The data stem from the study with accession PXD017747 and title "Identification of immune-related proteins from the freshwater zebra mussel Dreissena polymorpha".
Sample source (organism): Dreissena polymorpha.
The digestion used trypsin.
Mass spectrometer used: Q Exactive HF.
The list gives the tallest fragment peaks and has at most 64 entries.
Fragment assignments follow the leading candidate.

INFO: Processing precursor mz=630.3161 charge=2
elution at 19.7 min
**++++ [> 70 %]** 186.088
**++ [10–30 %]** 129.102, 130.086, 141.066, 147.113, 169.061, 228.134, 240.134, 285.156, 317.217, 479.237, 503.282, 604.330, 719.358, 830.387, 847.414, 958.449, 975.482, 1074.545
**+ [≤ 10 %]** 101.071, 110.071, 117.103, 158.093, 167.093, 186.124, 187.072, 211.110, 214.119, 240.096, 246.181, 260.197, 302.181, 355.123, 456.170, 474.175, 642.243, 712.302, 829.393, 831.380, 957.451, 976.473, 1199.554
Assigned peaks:
m/z 147.113: y1 +K
m/z 246.181: y2 +V
m/z 317.217: y3 +A
m/z 503.282: y5 +GE
m/z 604.330: y6 +T
m/z 719.358: y7 +D
m/z 847.414: y8 +Q
m/z 975.482: y9 +Q
m/z 1074.545: y10 +V
m/z 186.088: b2 +AN
m/z 285.156: b3 +V
m/z 129.102: y1-H2O
m/z 130.086: y1-NH3
m/z 830.387: y8-NH3
m/z 958.449: y9-NH3
m/z 479.237: y9-H2O^2
m/z 169.061: b2-NH3
m/z 158.093: a2
m/z 186.124: int(NV-CO)
m/z 187.072: int(GE)
m/z 214.119: int(NV)
m/z 228.134: int(VQ)
m/z 101.071: Q immonium
Proposed peptide: ANVQQDTGEAVK - high, 99%
Theoretical neutral mass: 1258.6153 Da | Matched intensity: 83% | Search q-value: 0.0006 | Neutral mass: 1258.618 Da | Stretches of unproven order: A1-N2, G8-E9